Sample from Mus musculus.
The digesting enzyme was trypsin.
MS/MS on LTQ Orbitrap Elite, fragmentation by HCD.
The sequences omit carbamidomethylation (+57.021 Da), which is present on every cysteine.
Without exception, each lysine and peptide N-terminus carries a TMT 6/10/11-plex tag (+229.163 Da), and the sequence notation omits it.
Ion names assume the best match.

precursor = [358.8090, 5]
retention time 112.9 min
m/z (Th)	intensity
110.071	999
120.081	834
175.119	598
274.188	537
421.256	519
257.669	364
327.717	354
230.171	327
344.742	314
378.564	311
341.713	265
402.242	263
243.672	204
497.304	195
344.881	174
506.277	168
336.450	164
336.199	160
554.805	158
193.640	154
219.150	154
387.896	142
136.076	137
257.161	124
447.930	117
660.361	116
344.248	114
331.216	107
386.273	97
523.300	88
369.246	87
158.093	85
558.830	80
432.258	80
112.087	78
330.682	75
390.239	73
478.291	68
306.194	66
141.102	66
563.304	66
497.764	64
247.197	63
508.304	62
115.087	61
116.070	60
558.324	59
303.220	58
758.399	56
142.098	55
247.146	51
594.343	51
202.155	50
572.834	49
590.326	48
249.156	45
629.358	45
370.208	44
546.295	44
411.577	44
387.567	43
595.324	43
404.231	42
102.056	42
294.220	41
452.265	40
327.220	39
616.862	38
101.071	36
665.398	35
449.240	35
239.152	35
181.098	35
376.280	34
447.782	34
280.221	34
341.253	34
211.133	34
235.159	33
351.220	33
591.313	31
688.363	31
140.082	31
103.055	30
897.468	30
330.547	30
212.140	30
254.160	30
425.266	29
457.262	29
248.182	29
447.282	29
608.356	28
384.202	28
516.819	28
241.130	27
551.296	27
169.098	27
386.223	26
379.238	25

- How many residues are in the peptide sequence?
  13 residues.

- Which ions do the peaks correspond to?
  175.12,y1 +R
274.19,y2 +V
421.26,y3 +F
211.13,y3^2+
558.32,y4 +H
629.36,y5 +A
758.40,y6 +E
506.28,y8^2+ +PR
554.81,y9^2+ +P
370.21,y9^3+
590.33,y10^2+ +A
386.27,b1 +R
193.64,b1^2+
257.67,b2^2+ +Q
306.19,b3^2+ +P
341.71,b4^2+ +A
390.24,b5^2+ +P
516.82,b7^2+ +PR
344.88,b7^3+
387.90,b8^3+ +E
616.86,b9^2+ +A
411.58,b9^3+
457.26,b10^3+ +H
158.09,y1-NH3
257.16,y2-NH3
404.23,y3-NH3
897.47,y7-NH3
449.24,y7-NH3^2+
497.76,y8-NH3^2+
546.30,y9-NH3^2+
497.30,b2-NH3
249.16,b2-NH3^2+
665.40,b4-NH3
508.30,b7-NH3^2+
572.83,b8-NH3^2+
141.10,PA-CO internal
169.10,PA internal
219.15,FV-CO internal
247.15,FV internal
254.16,PR internal
384.20,HFV internal
551.30,PPREA internal
101.07,imm. Q
102.06,imm. E
110.07,imm. H
112.09,imm. R-NH3
120.08,imm. F
230.17,intact tag

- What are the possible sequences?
  1. RQPAPPREAHFVR: 0.99

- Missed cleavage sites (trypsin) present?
  2, located after R1 and R7.

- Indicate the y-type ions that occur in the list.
  y1, y2, y3, y4, y5, y6, y8, y9 and y10.

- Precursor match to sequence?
  The mass error is +1.3 ppm, as the calculated m/z is 358.8085.